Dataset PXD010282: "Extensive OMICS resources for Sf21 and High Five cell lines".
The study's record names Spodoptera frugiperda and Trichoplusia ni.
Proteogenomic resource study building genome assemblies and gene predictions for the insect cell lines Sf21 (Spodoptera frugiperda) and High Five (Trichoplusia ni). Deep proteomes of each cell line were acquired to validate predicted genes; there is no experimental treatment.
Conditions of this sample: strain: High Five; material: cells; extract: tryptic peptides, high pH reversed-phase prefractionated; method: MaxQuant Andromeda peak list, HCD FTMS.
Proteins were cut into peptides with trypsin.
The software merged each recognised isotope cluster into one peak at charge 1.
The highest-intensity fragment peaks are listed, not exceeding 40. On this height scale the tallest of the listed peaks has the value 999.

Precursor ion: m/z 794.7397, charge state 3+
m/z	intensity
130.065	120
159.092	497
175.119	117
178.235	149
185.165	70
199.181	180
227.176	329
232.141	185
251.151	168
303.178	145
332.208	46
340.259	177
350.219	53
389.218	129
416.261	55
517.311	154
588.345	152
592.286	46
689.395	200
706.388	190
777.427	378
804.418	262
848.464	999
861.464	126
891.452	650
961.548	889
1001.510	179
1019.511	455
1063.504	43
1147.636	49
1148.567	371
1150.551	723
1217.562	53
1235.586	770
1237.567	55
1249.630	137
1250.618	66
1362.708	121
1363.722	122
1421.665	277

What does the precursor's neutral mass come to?
Taking the proton mass 1.00728 off the m/z and then multiplying by 3 gives 2381.197 Da.

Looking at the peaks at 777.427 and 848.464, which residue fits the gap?
Measured gap 71.037 versus residue mass 71.037: a match to alanine (A).

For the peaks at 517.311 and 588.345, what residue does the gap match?
Delta = 71.034; match: alanine (A) (residue mass 71.037).

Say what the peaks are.
y1 +R 175.119, y2 +G 232.141, y3 +A 303.178, y4 +L 416.261, y5 +T 517.311, y6 +A 588.345, y7 +T 689.395, y8 +D 804.418, y9 +S 891.452, y10 +Q 1019.511, y11 +E 1148.567, y12 +S 1235.586, y13 +W 1421.665, b2 +HL 251.151, b3 +V 350.219, b7 706.388, b8 +A 777.427, b8²⁺ 389.218, b9 +A 848.464, b10 +L 961.548, b11 +W 1147.636, y10-H2O 1001.510, b3-H2O 332.208, W immonium 159.092

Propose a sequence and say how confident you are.
HLVLGGEAALWSEQSDTATLAGR
Estimated confidence: almost certain
Not ruled out: none in contention

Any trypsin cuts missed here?
Zero missed sites.

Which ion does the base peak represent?
The annotation at m/z 848.464 is b9, which stands for the first 9 residues (HLVLGGEAA), charge 1+.